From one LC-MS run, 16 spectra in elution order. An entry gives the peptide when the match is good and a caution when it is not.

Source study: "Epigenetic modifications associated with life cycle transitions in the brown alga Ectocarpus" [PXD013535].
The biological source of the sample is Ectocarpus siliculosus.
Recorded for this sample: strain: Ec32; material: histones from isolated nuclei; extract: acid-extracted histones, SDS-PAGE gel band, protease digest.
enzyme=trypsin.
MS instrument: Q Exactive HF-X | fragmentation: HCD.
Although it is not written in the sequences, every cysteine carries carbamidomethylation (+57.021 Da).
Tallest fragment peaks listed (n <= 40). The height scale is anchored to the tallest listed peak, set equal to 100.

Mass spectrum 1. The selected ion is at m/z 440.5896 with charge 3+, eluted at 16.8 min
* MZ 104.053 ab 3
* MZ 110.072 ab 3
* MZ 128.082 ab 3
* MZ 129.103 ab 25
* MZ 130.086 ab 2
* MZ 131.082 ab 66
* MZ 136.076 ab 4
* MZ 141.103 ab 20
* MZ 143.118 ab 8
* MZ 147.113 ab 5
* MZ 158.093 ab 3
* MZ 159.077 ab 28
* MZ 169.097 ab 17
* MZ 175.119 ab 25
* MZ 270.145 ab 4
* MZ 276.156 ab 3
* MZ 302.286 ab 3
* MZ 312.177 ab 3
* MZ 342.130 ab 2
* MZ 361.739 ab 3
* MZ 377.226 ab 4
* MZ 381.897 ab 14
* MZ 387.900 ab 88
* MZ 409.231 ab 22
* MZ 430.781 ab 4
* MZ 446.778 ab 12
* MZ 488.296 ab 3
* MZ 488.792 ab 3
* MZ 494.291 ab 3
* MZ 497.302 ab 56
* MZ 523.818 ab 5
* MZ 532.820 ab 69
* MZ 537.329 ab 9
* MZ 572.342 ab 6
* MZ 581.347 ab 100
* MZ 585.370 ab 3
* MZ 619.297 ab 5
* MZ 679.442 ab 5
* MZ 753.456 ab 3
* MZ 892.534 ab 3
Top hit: SAPATGGVK(me)KPHR (confidence 95%)
Modifications: methylation on K9
Formula: C57H98N20O16
Calculated mass: 1318.7470 Da
Matched peaks:
imm. H 110.072
a(2) 131.082
AP-CO internal 141.103
y(1)-NH3 158.093
b(2) 159.077
AP internal 169.097
y(1) 175.119
PAT internal 270.145
y(2) 312.177
y(11)^3 387.900
y(3) 409.231
y(8)^2 446.778
y(9)-H2O^2 488.296
y(9)-NH3^2 488.792
y(9)^2 497.302
y(10)-H2O^2 523.818
y(10)^2 532.820
y(4) 537.329
y(11)-H2O^2 572.342
y(11)^2 581.347
y(5) 679.442

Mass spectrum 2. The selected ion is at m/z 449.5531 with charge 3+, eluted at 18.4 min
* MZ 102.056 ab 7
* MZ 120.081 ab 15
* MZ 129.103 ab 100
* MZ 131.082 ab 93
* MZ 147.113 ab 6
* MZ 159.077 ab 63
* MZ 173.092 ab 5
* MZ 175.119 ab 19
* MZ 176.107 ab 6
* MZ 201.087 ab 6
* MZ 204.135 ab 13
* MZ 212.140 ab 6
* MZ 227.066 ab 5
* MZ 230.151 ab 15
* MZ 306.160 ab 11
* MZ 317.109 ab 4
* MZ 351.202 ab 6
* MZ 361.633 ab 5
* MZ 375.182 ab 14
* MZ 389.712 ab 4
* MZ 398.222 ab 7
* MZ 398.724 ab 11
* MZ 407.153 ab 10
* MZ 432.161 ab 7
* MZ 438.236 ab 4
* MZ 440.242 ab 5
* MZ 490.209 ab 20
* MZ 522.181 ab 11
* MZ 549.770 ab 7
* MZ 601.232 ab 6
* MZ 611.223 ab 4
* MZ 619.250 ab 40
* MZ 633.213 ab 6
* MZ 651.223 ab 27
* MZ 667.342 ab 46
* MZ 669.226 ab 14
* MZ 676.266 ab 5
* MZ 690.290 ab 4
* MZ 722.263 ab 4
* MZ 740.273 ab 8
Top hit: FTSGDHVARGDGK (confidence 60%)
Matched peaks:
imm. F 120.081
y(1)-H2O 129.103
y(1) 147.113
y(2) 204.135
y(11)^2 549.770

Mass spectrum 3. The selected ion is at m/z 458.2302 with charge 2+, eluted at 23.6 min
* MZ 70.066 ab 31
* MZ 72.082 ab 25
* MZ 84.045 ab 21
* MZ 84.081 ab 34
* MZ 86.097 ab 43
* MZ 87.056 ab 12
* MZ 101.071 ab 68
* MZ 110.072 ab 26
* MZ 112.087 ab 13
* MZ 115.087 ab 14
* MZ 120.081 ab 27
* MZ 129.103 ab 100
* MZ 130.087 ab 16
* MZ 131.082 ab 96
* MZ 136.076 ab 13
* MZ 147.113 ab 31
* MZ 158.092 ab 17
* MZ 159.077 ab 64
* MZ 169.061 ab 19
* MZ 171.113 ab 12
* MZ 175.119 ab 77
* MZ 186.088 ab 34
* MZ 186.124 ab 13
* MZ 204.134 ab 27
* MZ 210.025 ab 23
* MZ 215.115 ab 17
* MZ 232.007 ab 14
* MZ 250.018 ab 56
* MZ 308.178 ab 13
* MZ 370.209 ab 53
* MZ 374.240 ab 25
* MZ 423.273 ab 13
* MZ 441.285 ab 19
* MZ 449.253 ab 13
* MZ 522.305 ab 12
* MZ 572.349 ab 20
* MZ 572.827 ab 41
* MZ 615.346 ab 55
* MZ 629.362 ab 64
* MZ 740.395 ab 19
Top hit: TANQEPAGK (confidence 40%)
Matched peaks:
imm. P 70.066
imm. E-H2O 84.045
imm. K-NH3 84.081
imm. N 87.056
imm. Q 101.071
y(1)-H2O 129.103
y(1)-NH3 130.087
y(1) 147.113
y(2)-H2O 186.124
y(2) 204.134

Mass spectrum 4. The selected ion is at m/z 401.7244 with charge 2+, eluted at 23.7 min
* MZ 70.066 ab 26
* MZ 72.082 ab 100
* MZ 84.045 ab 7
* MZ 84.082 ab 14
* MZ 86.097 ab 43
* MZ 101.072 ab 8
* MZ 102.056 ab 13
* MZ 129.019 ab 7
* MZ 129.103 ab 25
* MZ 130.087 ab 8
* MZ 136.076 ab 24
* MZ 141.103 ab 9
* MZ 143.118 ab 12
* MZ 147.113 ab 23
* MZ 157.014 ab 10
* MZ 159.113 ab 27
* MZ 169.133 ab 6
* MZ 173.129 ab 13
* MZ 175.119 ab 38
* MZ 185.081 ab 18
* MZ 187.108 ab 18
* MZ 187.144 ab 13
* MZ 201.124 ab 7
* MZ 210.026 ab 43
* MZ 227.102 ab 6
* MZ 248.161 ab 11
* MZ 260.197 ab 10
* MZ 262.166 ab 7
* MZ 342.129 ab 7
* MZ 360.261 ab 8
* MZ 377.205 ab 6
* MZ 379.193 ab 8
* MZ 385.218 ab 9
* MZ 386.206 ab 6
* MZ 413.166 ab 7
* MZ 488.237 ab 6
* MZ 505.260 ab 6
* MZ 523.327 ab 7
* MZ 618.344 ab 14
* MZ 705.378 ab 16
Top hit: none found

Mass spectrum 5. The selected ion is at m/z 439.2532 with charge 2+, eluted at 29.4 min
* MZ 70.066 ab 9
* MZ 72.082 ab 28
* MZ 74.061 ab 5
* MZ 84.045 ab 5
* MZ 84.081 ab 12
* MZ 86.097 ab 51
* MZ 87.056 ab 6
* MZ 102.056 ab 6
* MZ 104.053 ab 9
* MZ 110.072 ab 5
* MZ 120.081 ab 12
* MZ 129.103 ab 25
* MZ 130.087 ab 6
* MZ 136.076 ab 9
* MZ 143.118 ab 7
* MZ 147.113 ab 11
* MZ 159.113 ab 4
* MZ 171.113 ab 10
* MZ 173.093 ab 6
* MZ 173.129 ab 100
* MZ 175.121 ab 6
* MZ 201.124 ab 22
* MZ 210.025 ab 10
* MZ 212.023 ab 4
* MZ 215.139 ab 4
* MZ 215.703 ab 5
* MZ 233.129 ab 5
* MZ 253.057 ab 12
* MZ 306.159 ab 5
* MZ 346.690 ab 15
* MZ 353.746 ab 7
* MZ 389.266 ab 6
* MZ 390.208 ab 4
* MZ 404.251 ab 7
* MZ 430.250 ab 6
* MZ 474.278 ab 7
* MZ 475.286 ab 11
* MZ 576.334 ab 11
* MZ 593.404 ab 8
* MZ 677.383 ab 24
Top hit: LSTTAGVTK (confidence 90%)
Modifications: none
Formula: C37H68N10O14
Calculated mass: 876.4916 Da
Matched peaks:
imm. V 72.082
imm. T 74.061
imm. K-NH3 84.081
imm. L/I 86.097
y(1)-H2O 129.103
y(1)-NH3 130.087
y(1) 147.113
TA internal 173.093
a(2) 173.129
b(2) 201.124
y(4) 404.251
parent-H2O^2 430.250
y(5) 475.286
y(6) 576.334
y(7) 677.383

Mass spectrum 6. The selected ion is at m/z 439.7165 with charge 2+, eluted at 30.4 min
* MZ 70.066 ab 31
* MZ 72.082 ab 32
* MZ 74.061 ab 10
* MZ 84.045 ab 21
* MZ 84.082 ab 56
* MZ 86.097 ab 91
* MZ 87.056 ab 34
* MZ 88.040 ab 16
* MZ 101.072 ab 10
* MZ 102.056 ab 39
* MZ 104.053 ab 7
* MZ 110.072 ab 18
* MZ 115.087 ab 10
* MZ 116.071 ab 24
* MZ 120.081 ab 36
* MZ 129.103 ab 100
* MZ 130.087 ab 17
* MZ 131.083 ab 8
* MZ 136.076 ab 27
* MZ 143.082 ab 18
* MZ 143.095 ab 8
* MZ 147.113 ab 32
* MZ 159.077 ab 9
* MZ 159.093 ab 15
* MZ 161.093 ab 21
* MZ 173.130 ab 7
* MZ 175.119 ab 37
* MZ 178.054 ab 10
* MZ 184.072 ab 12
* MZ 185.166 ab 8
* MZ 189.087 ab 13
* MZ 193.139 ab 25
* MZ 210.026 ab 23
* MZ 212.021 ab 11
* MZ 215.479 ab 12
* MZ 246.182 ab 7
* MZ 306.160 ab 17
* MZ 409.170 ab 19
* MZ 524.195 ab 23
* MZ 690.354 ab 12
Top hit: none found

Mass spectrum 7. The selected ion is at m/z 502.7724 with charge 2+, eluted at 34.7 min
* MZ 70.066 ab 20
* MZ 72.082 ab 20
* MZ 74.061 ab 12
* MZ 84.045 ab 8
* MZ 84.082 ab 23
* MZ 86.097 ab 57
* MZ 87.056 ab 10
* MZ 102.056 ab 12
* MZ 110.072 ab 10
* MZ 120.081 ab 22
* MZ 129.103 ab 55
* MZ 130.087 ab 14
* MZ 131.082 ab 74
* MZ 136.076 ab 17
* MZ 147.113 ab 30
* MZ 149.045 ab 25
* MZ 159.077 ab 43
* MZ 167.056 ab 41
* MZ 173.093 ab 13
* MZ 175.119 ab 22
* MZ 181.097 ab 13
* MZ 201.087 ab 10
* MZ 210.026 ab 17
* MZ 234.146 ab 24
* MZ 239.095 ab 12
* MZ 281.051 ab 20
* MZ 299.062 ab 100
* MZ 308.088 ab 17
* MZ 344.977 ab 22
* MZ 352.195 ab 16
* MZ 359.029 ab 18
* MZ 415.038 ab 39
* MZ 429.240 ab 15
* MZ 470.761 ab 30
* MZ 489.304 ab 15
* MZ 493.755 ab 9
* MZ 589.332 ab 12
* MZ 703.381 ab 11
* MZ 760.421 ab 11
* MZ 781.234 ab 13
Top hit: ASSGLLTEAR (confidence 40%)
Matched peaks:
imm. T 74.061
imm. E-H2O 84.045
imm. L/I 86.097
imm. E 102.056
a(2) 131.082
b(2) 159.077
y(1) 175.119
y(5) 589.332

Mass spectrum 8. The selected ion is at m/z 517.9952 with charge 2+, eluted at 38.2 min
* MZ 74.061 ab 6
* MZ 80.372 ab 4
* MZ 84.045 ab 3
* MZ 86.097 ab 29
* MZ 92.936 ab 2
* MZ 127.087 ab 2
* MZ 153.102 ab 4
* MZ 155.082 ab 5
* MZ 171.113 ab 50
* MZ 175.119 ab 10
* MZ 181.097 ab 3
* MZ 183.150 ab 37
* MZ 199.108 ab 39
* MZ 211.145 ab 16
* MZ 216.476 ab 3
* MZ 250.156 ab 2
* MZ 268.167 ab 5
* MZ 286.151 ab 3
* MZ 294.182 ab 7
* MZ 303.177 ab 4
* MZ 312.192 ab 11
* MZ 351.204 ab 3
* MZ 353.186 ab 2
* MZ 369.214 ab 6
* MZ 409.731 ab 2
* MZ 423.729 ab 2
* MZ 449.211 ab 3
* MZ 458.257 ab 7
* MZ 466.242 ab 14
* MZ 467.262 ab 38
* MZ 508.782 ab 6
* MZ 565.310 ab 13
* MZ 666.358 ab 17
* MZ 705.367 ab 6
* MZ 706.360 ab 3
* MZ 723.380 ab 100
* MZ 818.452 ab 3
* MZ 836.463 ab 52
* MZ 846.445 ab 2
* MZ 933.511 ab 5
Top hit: unidentified
Some peaks fit a peptide that may have been co-isolated: TPLGTVYQR (2+, m/z 517.79): y(1) 175.119, b(2) 199.108, y(2) 303.177, b(3) 312.192, b(4) 369.214, y(3) 466.242, y(4) 565.310, y(5) 666.358, y(6) 723.380, y(7) 836.463, y(8) 933.511

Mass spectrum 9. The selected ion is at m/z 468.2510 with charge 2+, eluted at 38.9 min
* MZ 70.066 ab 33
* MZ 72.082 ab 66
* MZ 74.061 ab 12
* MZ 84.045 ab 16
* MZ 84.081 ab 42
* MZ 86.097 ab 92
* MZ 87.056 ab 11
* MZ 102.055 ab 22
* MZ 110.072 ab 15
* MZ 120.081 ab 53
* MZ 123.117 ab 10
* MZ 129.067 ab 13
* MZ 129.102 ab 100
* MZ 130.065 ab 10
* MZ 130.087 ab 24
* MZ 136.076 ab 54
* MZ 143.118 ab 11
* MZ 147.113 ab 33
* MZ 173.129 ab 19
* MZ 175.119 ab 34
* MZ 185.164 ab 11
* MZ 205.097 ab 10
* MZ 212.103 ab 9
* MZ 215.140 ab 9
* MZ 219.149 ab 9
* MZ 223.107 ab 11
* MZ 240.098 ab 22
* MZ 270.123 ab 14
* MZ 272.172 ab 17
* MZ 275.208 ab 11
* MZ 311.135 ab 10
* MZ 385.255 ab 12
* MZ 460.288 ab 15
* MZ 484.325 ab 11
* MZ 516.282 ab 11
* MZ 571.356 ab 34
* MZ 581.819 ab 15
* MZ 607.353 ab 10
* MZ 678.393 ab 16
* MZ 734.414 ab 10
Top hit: GGSYSVIPR (confidence 95%)
Modifications: none
Formula: C41H66N12O13
Calculated mass: 934.4872 Da
Matched peaks:
imm. P 70.066
imm. V 72.082
imm. L/I 86.097
a(2) 87.056
imm. Y 136.076
y(1) 175.119
y(2) 272.172
y(3) 385.255
y(4) 484.325
y(5) 571.356
y(6) 734.414

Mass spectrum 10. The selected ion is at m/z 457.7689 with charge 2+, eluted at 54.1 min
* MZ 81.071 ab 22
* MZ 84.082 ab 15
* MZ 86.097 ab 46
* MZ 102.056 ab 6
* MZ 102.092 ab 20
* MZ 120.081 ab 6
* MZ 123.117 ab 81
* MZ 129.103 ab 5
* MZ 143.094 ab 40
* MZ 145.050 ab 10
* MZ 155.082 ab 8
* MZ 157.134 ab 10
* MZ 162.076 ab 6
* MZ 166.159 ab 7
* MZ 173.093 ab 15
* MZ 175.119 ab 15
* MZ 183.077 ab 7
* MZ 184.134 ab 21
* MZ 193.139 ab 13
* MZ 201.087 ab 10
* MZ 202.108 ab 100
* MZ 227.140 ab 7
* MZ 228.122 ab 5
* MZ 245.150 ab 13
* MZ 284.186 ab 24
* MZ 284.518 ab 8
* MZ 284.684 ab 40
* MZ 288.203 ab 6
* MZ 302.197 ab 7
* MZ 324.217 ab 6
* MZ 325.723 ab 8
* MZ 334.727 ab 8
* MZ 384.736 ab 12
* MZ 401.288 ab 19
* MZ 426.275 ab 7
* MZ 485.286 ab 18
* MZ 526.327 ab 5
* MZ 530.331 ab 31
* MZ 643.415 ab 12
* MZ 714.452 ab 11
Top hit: EAALELIR (confidence 95%)
Modifications: none
Formula: C40H71N11O13
Calculated mass: 913.5233 Da
Matched peaks:
imm. L/I 86.097
a(1) 102.056
a(2) 173.093
y(1) 175.119
b(2)-H2O 183.077
b(2) 201.087
y(2) 288.203
y(7)-NH3^2 384.736
y(3) 401.288
y(4) 530.331
y(5) 643.415
y(6) 714.452

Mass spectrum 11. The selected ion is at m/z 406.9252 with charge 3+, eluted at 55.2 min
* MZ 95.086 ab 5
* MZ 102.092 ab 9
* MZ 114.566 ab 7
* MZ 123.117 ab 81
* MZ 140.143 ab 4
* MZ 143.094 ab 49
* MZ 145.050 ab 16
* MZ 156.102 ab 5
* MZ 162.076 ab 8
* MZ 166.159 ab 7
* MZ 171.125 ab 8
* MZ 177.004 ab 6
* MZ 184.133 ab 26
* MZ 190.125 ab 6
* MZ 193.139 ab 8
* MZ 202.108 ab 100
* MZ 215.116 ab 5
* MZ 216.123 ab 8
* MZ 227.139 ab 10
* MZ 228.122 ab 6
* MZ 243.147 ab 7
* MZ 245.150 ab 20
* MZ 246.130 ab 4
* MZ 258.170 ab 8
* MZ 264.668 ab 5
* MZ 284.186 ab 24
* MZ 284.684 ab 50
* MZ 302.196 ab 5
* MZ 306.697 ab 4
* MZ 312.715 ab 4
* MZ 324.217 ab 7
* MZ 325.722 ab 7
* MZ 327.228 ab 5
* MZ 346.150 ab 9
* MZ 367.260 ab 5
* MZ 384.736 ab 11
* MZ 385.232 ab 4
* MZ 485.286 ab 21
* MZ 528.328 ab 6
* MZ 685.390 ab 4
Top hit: no reliable match

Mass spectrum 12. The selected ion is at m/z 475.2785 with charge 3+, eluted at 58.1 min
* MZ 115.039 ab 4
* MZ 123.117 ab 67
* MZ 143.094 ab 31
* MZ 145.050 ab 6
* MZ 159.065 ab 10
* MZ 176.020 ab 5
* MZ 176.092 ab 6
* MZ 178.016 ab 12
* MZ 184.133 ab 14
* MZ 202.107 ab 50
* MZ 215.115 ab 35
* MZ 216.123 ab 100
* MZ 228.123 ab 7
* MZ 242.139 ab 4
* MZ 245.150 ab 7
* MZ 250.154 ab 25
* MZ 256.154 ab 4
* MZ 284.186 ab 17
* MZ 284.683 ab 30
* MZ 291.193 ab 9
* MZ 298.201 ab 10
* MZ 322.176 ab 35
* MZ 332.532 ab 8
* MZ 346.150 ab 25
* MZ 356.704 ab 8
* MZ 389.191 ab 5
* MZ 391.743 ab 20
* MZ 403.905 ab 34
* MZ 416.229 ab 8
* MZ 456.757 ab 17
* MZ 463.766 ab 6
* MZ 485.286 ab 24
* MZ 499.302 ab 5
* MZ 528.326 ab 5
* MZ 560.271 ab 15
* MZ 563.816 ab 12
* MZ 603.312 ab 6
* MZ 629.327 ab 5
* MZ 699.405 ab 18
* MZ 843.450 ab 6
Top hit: no reliable match

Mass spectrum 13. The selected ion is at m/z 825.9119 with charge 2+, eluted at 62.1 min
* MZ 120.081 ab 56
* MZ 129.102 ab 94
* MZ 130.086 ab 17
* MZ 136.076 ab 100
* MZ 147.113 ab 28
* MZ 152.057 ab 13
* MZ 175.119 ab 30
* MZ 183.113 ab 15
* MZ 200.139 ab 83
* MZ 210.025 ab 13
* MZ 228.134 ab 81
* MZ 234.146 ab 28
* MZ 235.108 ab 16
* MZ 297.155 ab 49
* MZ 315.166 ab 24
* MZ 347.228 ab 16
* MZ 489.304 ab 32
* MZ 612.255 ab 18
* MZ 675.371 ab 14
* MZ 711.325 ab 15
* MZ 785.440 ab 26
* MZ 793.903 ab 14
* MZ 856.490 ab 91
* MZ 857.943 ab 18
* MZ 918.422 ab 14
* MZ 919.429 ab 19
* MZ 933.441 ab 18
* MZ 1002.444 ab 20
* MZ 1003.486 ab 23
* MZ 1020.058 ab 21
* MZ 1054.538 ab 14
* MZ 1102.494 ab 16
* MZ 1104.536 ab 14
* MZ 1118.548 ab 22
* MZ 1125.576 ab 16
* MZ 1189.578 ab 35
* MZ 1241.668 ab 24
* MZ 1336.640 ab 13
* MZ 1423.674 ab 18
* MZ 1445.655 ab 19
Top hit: unassigned

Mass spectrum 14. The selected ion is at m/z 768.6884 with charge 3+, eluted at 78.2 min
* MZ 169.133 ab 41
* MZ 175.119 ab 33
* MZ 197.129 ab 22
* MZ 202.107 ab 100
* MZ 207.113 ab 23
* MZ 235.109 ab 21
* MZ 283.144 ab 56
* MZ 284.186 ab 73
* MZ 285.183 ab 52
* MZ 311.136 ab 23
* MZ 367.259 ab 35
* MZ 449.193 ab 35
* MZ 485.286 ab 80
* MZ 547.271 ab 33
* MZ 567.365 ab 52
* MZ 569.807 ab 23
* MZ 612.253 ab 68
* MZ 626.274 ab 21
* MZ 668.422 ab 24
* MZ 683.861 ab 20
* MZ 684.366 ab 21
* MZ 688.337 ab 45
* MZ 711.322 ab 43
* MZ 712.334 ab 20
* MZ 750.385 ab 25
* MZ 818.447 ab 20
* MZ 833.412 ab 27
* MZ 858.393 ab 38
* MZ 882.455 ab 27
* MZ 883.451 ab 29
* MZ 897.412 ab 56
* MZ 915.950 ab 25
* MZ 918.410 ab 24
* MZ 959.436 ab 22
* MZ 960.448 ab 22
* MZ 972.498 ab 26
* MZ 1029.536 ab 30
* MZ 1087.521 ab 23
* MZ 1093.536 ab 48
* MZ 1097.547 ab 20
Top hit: FSVEDSVVM(ox)SNPVM(ox)EAFANAK (confidence 60%)
Matched peaks:
a(2) 207.113
b(2) 235.109
y(10)^2 547.271
y(13)-H2O^2 712.334
y(7) 750.385
y(8)-CH4SO 833.412
y(8) 897.412
y(10)-CH4SO 1029.536
y(10) 1093.536

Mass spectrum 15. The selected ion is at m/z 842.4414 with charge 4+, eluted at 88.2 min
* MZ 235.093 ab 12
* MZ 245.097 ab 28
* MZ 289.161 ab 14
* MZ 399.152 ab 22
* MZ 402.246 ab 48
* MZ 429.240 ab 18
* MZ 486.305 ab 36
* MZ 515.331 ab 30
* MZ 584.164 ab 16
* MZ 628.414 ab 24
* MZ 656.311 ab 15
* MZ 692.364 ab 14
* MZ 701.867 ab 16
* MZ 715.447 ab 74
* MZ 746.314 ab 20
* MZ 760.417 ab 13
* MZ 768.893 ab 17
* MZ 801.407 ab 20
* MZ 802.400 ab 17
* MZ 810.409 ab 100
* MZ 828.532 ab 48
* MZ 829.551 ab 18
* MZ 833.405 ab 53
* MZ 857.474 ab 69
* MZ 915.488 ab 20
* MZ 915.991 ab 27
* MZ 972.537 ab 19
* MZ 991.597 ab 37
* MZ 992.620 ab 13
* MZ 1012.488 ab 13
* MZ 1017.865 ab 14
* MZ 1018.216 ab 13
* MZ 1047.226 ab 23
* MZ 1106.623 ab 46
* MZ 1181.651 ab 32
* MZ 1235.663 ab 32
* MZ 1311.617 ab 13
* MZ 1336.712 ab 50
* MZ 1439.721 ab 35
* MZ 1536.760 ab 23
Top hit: DISPEQREGVEAILNSYGVKPIEQIDPLTR (confidence 60%)
Matched peaks:
y(4) 486.305
b(12)^2 656.311
y(16)^2 915.488
y(16)^2 13C 915.991
y(27)^3 1017.865
y(10) 1181.651
b(12) 1311.617

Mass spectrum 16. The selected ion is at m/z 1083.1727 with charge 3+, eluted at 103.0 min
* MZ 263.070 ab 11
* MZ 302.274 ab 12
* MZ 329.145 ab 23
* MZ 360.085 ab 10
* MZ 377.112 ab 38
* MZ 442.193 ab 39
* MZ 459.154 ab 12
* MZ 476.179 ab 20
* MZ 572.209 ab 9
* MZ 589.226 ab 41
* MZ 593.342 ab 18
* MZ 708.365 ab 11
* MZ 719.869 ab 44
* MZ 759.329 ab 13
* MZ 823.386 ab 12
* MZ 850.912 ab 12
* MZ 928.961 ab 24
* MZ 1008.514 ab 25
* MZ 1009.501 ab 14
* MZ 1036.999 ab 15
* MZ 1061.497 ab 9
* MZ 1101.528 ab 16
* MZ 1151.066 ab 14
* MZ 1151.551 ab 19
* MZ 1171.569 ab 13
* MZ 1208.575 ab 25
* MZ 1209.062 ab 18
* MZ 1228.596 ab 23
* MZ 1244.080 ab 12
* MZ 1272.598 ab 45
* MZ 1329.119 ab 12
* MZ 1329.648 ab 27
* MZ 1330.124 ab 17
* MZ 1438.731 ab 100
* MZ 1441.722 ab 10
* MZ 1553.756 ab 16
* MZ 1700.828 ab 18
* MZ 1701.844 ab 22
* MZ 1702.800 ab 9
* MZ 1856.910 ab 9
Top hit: no confident match